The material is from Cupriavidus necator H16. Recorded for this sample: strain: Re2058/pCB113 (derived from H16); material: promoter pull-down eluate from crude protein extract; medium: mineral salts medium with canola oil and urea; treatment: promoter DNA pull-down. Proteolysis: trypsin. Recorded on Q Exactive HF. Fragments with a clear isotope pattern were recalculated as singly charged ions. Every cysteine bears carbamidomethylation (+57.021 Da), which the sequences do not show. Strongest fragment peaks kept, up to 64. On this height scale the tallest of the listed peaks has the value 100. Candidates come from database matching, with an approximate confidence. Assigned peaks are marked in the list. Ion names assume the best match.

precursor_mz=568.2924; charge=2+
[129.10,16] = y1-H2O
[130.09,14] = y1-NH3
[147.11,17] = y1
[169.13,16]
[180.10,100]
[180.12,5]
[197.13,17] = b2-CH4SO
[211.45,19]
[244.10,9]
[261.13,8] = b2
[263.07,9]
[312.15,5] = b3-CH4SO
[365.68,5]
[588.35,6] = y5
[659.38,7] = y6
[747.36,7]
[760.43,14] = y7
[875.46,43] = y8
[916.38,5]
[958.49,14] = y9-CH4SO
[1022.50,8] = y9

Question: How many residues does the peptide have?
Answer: Number of residues: 10.

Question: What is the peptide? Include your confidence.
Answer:
1. IM(+15.99)DTAGRVEK 0.99